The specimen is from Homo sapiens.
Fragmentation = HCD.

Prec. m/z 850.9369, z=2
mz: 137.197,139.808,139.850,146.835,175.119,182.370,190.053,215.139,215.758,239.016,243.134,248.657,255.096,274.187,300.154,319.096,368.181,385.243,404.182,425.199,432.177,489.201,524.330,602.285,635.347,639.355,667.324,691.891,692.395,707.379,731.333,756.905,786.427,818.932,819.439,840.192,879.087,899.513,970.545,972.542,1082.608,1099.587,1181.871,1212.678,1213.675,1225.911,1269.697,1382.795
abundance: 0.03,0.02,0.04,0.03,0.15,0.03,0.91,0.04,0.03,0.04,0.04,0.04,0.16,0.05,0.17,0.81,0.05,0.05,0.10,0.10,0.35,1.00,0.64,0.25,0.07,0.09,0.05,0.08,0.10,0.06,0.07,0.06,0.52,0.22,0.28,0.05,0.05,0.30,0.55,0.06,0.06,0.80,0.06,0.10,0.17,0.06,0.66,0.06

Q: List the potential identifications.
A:
* [Acetyl]-M[Oxidation]ELGLEAIFDHIVR, probability 99%

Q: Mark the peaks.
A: {"175.119": "y1", "190.053": "b1", "215.139": "int(EL-CO)", "243.134": "int(EL)", "255.096": "b2-CH4SO", "274.187": "y2", "300.154": "int(ELG)", "319.096": "b2", "368.181": "b3-CH4SO", "404.182": "a3", "432.177": "b3", "489.201": "b4", "524.330": "y4", "602.285": "b5", "635.347": "y11++", "639.355": "y5", "667.324": "b6-CH4SO", "691.891": "y12++", "692.395": "y12++ iso1", "731.333": "b6", "786.427": "y6", "818.932": "prec-CH4SO++", "819.439": "prec-CH4SO++ iso1", "899.513": "y7", "970.545": "y8", "1099.587": "y9", "1212.678": "y10", "1269.697": "y11", "1382.795": "y12"}

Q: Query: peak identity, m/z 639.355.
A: m/z 639.355 = y5; the last 5 residues (DHIVR), charge 1+.